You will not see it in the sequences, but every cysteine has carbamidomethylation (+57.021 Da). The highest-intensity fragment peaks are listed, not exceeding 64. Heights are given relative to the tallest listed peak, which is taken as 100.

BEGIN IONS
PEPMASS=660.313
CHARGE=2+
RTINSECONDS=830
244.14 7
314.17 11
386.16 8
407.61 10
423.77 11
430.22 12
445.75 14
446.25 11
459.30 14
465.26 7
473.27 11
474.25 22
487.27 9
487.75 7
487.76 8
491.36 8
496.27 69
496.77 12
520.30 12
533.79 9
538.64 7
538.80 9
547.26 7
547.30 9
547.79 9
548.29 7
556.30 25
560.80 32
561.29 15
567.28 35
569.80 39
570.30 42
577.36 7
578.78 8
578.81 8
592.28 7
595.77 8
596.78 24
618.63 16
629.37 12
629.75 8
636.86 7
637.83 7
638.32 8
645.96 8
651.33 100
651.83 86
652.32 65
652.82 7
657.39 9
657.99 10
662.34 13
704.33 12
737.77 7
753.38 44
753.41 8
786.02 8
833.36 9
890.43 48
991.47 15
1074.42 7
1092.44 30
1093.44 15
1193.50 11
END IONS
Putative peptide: KVCVEHHTFY - 99%
Mods: only the fixed ones
Molecular formula: C60H86N16O16S
Bond coverage: 7 of 9
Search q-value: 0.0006
Neutral mass: 1318.611 Da
Fragment ions: y3 430.22; b7++ 445.75; a4 459.30; b4 487.27; b8++ 496.27; y4 567.28; b9++ 569.80; precursor-H2O++ 651.33; y5 704.33; b6 753.38; y6 833.36; b7 890.43; b8 991.47; y8-H2O 1074.42; y8 1092.44; y8 13C 1093.44

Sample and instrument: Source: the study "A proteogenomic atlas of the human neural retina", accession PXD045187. The sample under study is from Homo sapiens. Retina homogenised, reduced/alkylated, in-solution digestion with trypsin, chymotrypsin or LysC+AspN; Evosep One C18 (30 samples/day), timsTOF Pro 2, positive mode dda-PASEF. Recorded for this sample: material: neural retina; clinical group: healthy (no visual impairment). Enzyme: chymotrypsin. Mass spectrometer: timsTOF Pro 2. Fragment tolerance: 0.5 m/z.